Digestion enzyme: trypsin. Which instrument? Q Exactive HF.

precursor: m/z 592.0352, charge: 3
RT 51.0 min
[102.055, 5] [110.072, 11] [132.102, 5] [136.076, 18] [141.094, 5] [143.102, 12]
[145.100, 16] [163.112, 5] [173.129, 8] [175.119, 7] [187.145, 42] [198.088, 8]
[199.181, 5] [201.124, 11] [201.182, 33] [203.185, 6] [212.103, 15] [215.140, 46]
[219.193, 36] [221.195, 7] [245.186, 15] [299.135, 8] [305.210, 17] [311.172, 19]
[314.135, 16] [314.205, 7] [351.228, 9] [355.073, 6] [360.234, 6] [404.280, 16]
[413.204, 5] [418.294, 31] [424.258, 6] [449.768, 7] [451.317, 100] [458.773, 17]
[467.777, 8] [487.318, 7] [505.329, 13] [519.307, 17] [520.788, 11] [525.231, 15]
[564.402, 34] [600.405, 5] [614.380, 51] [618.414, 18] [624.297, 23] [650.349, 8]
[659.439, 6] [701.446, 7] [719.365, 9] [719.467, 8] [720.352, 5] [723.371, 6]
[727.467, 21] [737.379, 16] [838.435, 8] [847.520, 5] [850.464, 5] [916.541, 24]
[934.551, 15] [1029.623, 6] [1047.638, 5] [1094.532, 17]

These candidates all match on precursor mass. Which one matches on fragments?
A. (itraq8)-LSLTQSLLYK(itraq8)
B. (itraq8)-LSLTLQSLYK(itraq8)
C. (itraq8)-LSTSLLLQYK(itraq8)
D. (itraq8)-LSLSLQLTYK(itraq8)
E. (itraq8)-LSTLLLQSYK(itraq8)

Which one? A, (itraq8)-LSLTQSLLYK(itraq8). Matched b and y ions by option: 10 for A, 8 for B, 4 for C, 5 for D and 5 for E.

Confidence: 99%
Fragment ions: y1 451.317, y2 614.380, b1 418.294, b6-H2O 916.541, y3 727.467, imm Y 136.076, b3 618.414, b6 934.551, b2 505.329, b4 719.467, internal SLL 314.205, b2-H2O 487.318, b4-H2O 701.446, b7-H2O 1029.623, b3-H2O 600.405, b7 1047.638, b5 847.520